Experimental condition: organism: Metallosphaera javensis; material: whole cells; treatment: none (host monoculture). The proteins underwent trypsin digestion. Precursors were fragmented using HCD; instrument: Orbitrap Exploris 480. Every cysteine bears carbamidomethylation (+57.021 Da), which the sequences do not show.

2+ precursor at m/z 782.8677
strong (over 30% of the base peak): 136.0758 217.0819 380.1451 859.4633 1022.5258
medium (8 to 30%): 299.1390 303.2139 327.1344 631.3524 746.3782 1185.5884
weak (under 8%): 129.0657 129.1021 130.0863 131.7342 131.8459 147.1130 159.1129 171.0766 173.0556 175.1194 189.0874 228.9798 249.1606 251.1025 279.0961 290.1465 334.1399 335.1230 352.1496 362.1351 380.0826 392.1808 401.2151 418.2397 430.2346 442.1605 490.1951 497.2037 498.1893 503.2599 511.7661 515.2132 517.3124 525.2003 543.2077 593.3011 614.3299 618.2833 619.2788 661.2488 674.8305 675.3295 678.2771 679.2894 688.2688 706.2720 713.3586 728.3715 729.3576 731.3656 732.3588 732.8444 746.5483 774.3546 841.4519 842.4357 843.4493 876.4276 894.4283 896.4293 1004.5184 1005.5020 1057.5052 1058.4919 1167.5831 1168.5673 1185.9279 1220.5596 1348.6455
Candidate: TDYYYLDNVDRK
Match confidence: firm
Modified residues: none
Theoretical neutral mass: 1563.7205 Da
Matched intensity: 87%
Backbone bonds with an ion: 10 of 11
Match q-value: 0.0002
Precursor neutral mass: 1563.721 Da
Order not shown by the fragments: T1-D2
Matched peaks: {"147.11": "y1", "303.21": "y2", "418.24": "y3", "517.31": "y4", "631.35": "y5", "746.38": "y6", "859.46": "y7", "430.23": "y7^2", "1022.53": "y8", "511.77": "y8^2", "1185.59": "y9", "593.30": "y9^2", "1348.65": "y10", "674.83": "y10^2", "217.08": "b2", "380.15": "b3", "543.21": "b4", "706.27": "b5", "129.10": "y1-18", "130.09": "y1-17", "401.22": "y3-17", "614.33": "y5-17", "728.37": "y6-18", "729.36": "y6-17", "841.45": "y7-18", "842.44": "y7-17", "1004.52": "y8-18", "1005.50": "y8-17", "1167.58": "y9-18", "1168.57": "y9-17", "362.14": "b3-18", "525.20": "b4-18", "189.09": "a2", "352.15": "a3", "515.21": "a4", "678.28": "a5", "774.35": "p-17^2", "251.10": "DY-28 internal", "279.10": "DY internal", "299.14": "YY-28 internal", "327.13": "YY internal", "392.18": "YLD internal", "442.16": "DYY internal", "490.20": "YYY internal", "136.08": "Imm-Y", "675.33": "y10^2 iso1"}